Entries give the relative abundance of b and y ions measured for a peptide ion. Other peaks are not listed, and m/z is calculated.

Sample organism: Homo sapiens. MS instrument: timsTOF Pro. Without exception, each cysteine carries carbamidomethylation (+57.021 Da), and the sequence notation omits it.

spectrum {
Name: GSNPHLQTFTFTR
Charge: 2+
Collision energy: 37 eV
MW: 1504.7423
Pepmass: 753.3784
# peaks
276.17 | 23.7 (y2)
356.16 | 42.4 (b4)
493.22 | 95.8 (b5)
524.28 | 55.9 (y4)
606.30 | 100.0 (b6)
671.35 | 63.6 (y5)
734.36 | 39.0 (b7)
772.40 | 33.9 (y6)
835.41 | 61.0 (b8)
900.46 | 76.3 (y7)
1013.54 | 21.2 (y8)
1150.60 | 47.5 (y9)
1247.65 | 9.3 (y10)
}

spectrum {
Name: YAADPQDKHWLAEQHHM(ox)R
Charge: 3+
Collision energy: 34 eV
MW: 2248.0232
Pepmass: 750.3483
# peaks
235.11 | 37.5 (b2)
421.17 | 35.4 (b4)
459.21 | 70.8 (y3)
518.22 | 63.5 (b5)
680.82 | 44.8 (y10++)
698.84 | 45.8 (b12++)
724.33 | 56.2 (y5)
761.31 | 100.0 (b7)
853.37 | 52.1 (y6)
866.41 | 90.6 (y13++)
914.94 | 24.0 (y14++)
1007.97 | 83.3 (y16++)
1360.63 | 21.9 (y10)
}

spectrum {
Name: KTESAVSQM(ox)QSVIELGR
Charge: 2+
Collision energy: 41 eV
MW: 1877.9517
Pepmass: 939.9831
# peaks
345.22 | 67.1 (y3)
359.19 | 97.6 (b3)
446.22 | 76.8 (b4)
474.27 | 75.6 (y4)
517.26 | 59.8 (b5)
587.35 | 56.1 (y5)
616.33 | 100.0 (b6)
703.36 | 68.3 (b7)
831.42 | 72.0 (b8)
901.51 | 31.7 (y8)
1263.64 | 53.7 (y11)
1362.70 | 41.5 (y12)
1647.83 | 78.0 (b15)
}

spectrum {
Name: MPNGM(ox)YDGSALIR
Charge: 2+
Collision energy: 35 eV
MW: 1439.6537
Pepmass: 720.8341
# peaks
288.20 | 32.2 (y2)
343.14 | 79.3 (b3)
400.16 | 48.3 (b4)
401.29 | 63.2 (y3)
559.36 | 59.8 (y5)
616.38 | 82.8 (y6)
710.26 | 26.4 (b6)
731.40 | 77.0 (y7)
825.29 | 27.6 (b7)
894.47 | 100.0 (y8)
1040.38 | 60.9 (b10)
1212.57 | 24.1 (y11)
1309.62 | 11.5 (y12)
}

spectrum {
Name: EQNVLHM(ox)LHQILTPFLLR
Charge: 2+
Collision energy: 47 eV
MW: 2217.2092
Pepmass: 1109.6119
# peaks
372.15 | 75.7 (b3)
471.22 | 17.6 (b4)
584.30 | 77.1 (b5)
645.41 | 71.6 (y5)
721.36 | 66.2 (b6)
746.46 | 13.5 (y6)
859.54 | 77.1 (y7)
972.62 | 50.0 (y8)
981.48 | 33.8 (b8)
1237.74 | 59.5 (y10)
1246.60 | 100.0 (b10)
1350.83 | 52.7 (y11)
1359.68 | 86.5 (b11)
}